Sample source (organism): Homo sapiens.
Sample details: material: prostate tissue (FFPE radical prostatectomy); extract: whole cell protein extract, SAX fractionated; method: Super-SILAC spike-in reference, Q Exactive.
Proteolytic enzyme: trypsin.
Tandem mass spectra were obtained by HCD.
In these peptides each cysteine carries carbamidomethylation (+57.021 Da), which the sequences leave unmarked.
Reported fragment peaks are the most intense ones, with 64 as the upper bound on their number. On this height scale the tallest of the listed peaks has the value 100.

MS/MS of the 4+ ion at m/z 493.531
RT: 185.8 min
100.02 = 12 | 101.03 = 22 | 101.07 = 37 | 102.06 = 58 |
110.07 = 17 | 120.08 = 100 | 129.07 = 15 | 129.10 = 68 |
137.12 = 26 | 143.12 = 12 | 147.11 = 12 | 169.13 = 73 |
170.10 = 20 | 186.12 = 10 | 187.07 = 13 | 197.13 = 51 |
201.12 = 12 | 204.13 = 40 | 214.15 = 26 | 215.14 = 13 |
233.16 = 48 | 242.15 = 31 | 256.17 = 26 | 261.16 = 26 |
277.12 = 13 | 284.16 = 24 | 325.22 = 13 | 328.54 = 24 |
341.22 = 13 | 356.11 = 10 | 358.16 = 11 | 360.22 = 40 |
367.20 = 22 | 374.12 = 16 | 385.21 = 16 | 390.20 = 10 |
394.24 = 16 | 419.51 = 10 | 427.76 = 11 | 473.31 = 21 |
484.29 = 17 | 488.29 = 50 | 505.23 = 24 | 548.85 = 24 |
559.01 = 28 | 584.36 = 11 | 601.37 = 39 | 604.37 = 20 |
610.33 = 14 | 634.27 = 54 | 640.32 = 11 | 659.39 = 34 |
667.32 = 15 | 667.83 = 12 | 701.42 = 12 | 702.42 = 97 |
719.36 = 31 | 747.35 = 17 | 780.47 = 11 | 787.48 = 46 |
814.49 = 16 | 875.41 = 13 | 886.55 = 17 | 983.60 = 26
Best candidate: FIEDELQIPVKWIGVGK
Confidence: confident, 99%
Elemental formula: C94H147N21O25; Calculated mass: 1970.0877 Da; Matched intensity: 52%; Organism: Homo sapiens
Assignments:
| m/z | ion |
|---|---|
| 101.07 | immonium Q |
| 102.06 | immonium E |
| 120.08 | immonium F |
| 129.10 | y1-H2O |
| 147.11 | y1 |
| 186.12 | y2-H2O |
| 204.13 | y2 |
| 233.16 | a2 |
| 261.16 | b2 |
| 325.22 | internal-PVK |
| 328.54 | y9^3+ |
| 356.11 | internal-EDE-H2O |
| 358.16 | internal-IED |
| 360.22 | y4 |
| 374.12 | internal-EDE |
| 390.20 | b3 |
| 394.24 | y7^2+ |
| 473.31 | y5 |
| 505.23 | b4 |
| 548.85 | y10^2+ |
| 604.37 | y11-NH3^2+ |
| 634.27 | b5 |
| 659.39 | y6 |
| 719.36 | a6 |
| 747.35 | b6 |
| 787.48 | y7 |
| 875.41 | b7 |
| 886.55 | y8 |
| 983.60 | y9 |